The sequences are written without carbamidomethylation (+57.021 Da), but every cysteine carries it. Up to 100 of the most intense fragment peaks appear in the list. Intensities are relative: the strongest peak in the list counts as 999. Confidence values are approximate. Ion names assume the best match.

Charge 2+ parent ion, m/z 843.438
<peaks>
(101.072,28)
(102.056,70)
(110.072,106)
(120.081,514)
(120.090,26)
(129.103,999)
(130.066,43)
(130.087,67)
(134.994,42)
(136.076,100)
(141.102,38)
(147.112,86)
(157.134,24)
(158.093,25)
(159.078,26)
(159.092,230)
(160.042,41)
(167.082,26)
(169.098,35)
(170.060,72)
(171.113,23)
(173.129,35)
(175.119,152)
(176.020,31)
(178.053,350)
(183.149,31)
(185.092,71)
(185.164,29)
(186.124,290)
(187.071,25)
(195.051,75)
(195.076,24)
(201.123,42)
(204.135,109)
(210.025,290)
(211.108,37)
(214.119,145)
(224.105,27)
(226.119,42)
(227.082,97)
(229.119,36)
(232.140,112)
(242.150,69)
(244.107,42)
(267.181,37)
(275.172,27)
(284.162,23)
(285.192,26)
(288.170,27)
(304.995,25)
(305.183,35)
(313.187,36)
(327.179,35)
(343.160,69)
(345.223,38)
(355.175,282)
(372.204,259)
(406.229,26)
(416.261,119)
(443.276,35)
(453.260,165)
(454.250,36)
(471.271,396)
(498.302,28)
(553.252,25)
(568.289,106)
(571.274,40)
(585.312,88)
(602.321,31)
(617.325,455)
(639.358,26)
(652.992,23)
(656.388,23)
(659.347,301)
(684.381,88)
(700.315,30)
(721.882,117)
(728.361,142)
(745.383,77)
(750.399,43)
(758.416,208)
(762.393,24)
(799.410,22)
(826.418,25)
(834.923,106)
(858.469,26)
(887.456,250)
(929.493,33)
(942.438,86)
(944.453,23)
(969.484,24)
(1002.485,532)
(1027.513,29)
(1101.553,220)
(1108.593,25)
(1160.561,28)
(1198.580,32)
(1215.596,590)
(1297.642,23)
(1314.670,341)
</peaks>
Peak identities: 102.06 = immonium E, 158.09 = y1-NH3, 159.08 = GE-CO internal, 159.09 = immonium W, 171.11 = LG internal, 175.12 = y1, 186.12 = GK internal, 187.07 = GE internal, 201.12 = EV-CO internal, 211.11 = EV-H2O internal, 214.12 = VN internal, 229.12 = EV internal, 232.14 = y2, 242.15 = ALG internal, 244.11 = b2, 285.19 = GKV internal, 313.19 = VNV internal, 343.16 = EVGG internal, 345.22 = y3, 355.18 = b3-NH3, 372.20 = b3, 416.26 = y4, 443.28 = a4, 453.26 = b4-H2O, 454.25 = b4-NH3, 471.27 = b4, 568.29 = b5-NH3, 585.31 = b5, 602.32 = y6, 656.39 = a6, 659.35 = y7, 684.38 = b6, 721.88 = y14++, 750.40 = y15++, 758.42 = y8, 799.41 = b7, 834.92 = prec-NH3++, 887.46 = y9, 1002.49 = y10, 1027.51 = b9, 1101.55 = y11, 1198.58 = y12-NH3, 1215.60 = y12, 1297.64 = y13-NH3, 1314.67 = y13
Sequence: WGKVNVDEVGGEALGR (firm, 99%)
Elemental formula: C73H116N22O24; Calculated mass: 1684.8533 Da; Share of listed intensity explained: 55%; Bond coverage: 14 of 15; Source protein: Hemoglobin subunit beta (HBB, P68871); Position in protein: 16-31; Organism: Homo sapiens; Neutral mass: 1684.861 Da; Order not shown by the fragments: G11-E12

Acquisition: Sample species: Homo sapiens. The fragmentation method was HCD.